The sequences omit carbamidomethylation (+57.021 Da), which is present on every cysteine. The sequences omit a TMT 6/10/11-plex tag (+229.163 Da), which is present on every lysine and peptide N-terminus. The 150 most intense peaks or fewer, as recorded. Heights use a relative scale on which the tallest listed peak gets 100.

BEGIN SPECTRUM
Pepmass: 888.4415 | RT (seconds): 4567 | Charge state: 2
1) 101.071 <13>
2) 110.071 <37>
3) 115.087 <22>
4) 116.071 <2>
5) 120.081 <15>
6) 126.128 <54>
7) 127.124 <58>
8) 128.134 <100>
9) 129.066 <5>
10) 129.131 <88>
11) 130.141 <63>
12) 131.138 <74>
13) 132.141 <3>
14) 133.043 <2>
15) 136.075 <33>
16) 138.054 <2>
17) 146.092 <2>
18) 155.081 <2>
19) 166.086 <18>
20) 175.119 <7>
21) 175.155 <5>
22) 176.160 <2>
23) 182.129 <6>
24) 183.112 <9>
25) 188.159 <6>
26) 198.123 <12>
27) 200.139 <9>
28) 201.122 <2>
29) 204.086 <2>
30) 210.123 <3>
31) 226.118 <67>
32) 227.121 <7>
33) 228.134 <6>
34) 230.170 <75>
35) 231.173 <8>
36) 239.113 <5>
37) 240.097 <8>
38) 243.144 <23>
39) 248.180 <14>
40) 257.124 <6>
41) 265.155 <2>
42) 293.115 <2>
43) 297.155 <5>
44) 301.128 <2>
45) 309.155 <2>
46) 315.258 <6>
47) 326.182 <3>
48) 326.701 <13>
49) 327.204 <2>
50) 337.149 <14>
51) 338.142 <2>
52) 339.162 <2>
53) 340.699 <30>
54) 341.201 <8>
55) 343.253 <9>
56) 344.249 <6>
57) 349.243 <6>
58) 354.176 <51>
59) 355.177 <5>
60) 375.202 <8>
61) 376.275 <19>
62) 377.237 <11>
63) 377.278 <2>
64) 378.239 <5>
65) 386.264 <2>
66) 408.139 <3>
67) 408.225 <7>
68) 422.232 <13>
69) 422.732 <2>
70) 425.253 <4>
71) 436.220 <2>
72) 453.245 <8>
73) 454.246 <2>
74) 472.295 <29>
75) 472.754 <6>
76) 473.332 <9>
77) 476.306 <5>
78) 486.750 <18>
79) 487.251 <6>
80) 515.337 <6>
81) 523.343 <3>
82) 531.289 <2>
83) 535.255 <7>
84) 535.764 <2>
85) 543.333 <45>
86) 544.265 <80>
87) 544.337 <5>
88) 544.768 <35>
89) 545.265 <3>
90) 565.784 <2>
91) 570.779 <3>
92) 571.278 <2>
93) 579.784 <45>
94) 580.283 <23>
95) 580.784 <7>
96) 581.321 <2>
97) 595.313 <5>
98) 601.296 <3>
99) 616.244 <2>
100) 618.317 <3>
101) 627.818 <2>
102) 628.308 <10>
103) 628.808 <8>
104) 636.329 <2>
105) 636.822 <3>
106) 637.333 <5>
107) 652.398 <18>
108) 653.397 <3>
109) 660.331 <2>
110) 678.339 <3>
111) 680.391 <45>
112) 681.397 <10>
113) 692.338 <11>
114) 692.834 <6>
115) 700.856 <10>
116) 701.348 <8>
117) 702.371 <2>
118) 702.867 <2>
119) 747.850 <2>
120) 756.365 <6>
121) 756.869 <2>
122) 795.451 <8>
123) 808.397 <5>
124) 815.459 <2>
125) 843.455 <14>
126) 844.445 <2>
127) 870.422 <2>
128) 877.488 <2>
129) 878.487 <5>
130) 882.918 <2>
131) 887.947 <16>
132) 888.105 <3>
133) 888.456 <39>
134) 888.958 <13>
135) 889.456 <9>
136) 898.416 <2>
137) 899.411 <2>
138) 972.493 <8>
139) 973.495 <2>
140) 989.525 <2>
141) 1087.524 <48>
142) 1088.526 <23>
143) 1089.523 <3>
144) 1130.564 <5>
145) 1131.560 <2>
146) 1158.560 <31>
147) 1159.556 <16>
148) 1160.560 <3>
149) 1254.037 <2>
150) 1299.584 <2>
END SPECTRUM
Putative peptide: IEAHYEDAPQQVF
ID confidence: 99%
Modifications: only the fixed ones
Precursor error: -2.5 ppm
Intensity explained: 75%
Backbone bonds with an ion: 12 of 12
Protein's organism: Felis catus
Observed mass: 1774.868 Da
Stretches of unproven order: none
Fragment ions: reporter ion 128.134, reporter ion 129.131, b7++ 544.265, cleaved tag 230.170, reporter ion 131.138, internal PQ 226.118, reporter ion 130.141, reporter ion 127.124, reporter ion 126.128, internal PQQ 354.176, b7+ 1087.524, b3+ 543.333, b8++ 579.784, b4+ 680.391, Imm-H 110.071, b7++ isotope 544.768, Imm-Y 136.075, b8+ 1158.560, b2+ 472.295, b8++ isotope 580.283, b7+ isotope 1088.526, b6++ 486.750, a4+ 652.398, y1+ 166.086, b8+ isotope 1159.556, Imm-F 120.081, b5+ 843.455, Imm-Q 101.071, internal PQ-CO 198.123, b10++ 692.338, b4+ isotope 681.397, b9++ 628.308, internal QV-CO 200.139, b1+ 343.253, b6+ 972.493, cleaved tag isotope 231.173, b9++ isotope 628.808, y3-H2O+ 375.202, internal PQQV 453.245, b7-H2O++ 535.255, b8++ 2nd isotope 580.784, internal PQ isotope 227.121, a3+ 515.337, internal QV 228.134, a1+ 315.258, b10++ isotope 692.834, b11++ 756.365, b6++ isotope 487.251, internal QQ 257.124, internal PQQ isotope 355.177, b3+ isotope 544.337, internal APQ 297.155, a8+ 1130.564, b8-H2O++ 570.779, b7++ 2nd isotope 545.265, internal YED 408.139, y5+ 618.317, b7+ 2nd isotope 1089.523, b8+ 2nd isotope 1160.560, reporter ion isotope 132.141, y5-NH3+ 601.296, a4+ isotope 653.397, internal HY 301.128, b6+ isotope 973.495, internal YE 293.115, b11++ isotope 756.869, a5+ 815.459, internal EAH 338.142, b11-NH3++ 747.850, a8+ isotope 1131.560, y2+ 265.155, internal PQQV isotope 454.246, b8-H2O++ isotope 571.278

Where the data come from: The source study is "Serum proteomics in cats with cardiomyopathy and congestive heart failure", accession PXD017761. Species of origin: Felis catus. Conditions of this sample: material: serum. The peptides come from proteins digested with trypsin. Recorded on Q Exactive.